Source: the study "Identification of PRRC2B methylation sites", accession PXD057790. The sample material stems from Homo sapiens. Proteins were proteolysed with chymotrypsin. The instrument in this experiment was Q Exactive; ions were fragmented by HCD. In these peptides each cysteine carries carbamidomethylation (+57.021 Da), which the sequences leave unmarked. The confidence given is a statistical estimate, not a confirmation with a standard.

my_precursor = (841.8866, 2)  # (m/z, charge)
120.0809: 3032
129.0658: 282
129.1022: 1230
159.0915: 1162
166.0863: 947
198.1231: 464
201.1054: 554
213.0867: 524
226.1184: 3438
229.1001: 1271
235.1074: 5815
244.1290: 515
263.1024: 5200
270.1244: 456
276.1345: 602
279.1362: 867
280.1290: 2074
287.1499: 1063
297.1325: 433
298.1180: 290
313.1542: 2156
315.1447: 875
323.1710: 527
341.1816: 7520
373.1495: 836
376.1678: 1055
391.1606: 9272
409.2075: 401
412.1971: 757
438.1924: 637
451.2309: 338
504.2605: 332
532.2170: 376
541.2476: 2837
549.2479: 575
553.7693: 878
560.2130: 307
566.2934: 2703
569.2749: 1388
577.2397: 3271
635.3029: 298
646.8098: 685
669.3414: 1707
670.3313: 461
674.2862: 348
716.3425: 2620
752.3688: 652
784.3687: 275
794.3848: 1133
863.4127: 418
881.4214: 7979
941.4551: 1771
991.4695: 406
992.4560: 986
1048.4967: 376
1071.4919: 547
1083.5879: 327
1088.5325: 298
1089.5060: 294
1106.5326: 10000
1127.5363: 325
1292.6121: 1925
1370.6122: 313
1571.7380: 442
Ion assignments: 120.0809 is imm F, 159.0915 is imm W, 166.0863 is y1+, 198.1231 is int(PQ-CO), 201.1054 is int(PM-CO), 213.0867 is int(PD), 226.1184 is int(PQ), 229.1001 is int(PM), 235.1074 is a2+, 244.1290 is int(DK), 263.1024 is b2+, 276.1345 is int(FQ), 287.1499 is int(QW-CO), 313.1542 is y2+, 315.1447 is int(QW), 323.1710 is int(PQP), 341.1816 is int(PDK), 373.1495 is b3-H2O+, 376.1678 is int(PMF), 391.1606 is b3+, 412.1971 is int(QWP), 504.2605 is int(KPMF), 541.2476 is y4+, 549.2479 is a4+, 553.7693 is y9++, 560.2130 is b4-NH3+, 566.2934 is int(PQPDK), 569.2749 is int(PDKPM), 577.2397 is b4+, 646.8098 is y10++, 669.3414 is y5+, 674.2862 is b5+, 716.3425 is int(PDKPMF), 784.3687 is y6+, 863.4127 is y7-H2O+, 881.4214 is y7+, 991.4695 is y8-H2O+, 992.4560 is y8-NH3+, 1089.5060 is y9-NH3+, 1106.5326 is y9+, 1292.6121 is y10+, 1370.6122 is b11+
Ranking:
1) DFQWPQPDKPMFF: 99%
Modifications: none | Chemical formula: C82H107N17O20S | Bonds covered: 10 of 12 | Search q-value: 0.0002 | Protein match: Regulator of nonsense transcripts 1 (UPF1, Q92900) | Measured neutral mass: 1681.759 Da | Stretches of unproven order: D1-F2, P10-M11